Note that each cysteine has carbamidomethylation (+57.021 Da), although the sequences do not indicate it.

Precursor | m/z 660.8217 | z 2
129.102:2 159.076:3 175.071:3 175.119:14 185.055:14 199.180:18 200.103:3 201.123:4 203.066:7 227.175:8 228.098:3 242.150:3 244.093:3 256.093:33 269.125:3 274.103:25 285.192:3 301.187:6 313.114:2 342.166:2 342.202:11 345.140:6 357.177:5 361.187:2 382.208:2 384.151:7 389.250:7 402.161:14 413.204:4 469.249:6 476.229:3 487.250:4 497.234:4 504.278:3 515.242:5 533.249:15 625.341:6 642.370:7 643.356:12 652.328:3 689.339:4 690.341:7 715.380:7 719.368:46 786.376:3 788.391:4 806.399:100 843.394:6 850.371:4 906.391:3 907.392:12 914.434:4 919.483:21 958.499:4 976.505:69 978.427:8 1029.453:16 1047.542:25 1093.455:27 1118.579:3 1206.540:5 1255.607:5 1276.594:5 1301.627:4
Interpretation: DSAAGLSGGTDTLR (prob. 0.99)
Formula: C52H89N17O23
Calculated mass: 1319.6317 Da
Precursor mass error: -2.2 ppm
Bonds covered: 9 of 13
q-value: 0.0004
Labelled peaks: 175.119: y1, 389.250: y3, 504.278: y4, 719.368: y7, 806.399: y8, 919.483: y9, 976.505: y10, 1047.542: y11, 1118.579: y12, 203.066: b2, 274.103: b3, 345.140: b4, 402.161: b5, 515.242: b6, 487.250: y4-17, 788.391: y8-18, 958.499: y10-18, 185.055: b2-18, 256.093: b3-18, 384.151: b5-18, 497.234: b6-18, 175.071: a2, 159.076: internal-SA, 200.103: internal-AAG, 201.123: internal-LS, 242.150: internal-AGL

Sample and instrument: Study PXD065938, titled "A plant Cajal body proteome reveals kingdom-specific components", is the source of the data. This sample is of Nicotiana benthamiana origin. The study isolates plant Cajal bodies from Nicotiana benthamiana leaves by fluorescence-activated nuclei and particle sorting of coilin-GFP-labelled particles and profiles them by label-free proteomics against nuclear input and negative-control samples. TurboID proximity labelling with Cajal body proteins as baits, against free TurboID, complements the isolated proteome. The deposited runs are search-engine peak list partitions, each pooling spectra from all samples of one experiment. Sample details: material: leaf nuclear fractions and isolated Cajal bodies; extract: fluorescence-activated sorted nuclei and particles, crosslink reversed; method: label-free, Orbitrap Exploris 480, top20 HCD; pooled peak list. Protein cleavage by trypsin. Fragment m/z values are singly charged equivalents where a charge could be assigned, and as recorded otherwise.